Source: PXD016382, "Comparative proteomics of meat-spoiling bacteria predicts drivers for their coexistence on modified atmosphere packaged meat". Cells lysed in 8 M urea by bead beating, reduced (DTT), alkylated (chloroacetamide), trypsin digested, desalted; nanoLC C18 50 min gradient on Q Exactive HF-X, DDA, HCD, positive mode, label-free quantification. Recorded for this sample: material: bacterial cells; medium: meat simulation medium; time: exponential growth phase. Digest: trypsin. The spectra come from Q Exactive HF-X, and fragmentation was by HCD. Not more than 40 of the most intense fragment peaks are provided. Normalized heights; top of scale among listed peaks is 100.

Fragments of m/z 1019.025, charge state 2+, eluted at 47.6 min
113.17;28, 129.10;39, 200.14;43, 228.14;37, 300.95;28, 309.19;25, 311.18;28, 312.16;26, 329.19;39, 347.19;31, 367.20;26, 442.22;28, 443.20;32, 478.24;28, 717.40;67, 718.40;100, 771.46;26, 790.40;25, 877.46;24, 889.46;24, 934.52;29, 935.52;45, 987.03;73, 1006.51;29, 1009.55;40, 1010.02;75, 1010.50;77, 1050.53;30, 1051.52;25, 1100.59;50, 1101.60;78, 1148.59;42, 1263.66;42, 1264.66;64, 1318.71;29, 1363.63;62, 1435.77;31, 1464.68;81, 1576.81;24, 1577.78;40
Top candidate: M[Oxidation]ANKTDLVNSVAEATELSK
Certainty: 60%
Neutral mass: 2036.035 Da
Marked peaks: b4-H2O (443.20) | b8 (889.46) | precursor-H2O^2+ (1010.02) | precursor-NH3^2+ (1010.50) | y11 (1148.59) | y15 (1576.81)